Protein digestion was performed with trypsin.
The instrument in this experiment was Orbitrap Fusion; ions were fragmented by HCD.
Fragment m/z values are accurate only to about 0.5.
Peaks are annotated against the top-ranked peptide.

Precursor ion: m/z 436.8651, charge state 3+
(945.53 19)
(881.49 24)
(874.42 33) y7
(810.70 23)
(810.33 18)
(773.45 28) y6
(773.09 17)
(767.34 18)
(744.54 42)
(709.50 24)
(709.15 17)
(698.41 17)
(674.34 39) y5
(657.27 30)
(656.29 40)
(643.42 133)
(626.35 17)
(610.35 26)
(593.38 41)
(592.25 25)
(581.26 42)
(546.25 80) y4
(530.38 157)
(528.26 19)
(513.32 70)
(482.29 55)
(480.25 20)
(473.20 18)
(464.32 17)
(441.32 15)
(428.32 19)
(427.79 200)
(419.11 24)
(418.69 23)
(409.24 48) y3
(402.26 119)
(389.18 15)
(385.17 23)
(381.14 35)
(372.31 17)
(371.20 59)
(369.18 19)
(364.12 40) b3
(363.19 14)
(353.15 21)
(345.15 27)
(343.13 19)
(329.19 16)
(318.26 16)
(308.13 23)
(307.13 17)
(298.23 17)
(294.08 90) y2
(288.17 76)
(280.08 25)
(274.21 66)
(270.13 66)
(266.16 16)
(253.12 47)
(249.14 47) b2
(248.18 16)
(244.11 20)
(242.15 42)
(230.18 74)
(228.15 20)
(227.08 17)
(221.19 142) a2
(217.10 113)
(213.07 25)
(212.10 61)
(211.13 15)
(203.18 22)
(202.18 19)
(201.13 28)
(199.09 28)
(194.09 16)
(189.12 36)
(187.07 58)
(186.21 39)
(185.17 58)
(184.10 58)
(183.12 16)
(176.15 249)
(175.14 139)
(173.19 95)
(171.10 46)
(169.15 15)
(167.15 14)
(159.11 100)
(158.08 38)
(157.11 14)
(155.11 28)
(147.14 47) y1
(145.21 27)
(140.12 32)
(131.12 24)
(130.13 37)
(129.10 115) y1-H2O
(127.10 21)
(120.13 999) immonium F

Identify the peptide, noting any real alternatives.
FTDATVQHDM(ox)K
Match confidence: 0.99

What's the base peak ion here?
m/z 120.13 is immonium F: the immonium ion of phenylalanine.

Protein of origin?
Uncharacterized protein (AB1Y20_014575, A0AB34IES0), residues 98 to 108.

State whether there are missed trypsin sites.
The peptide contains none.

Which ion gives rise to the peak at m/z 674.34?
m/z 674.34, ion y5, the last 5 residues (QHDMK), charge 1+.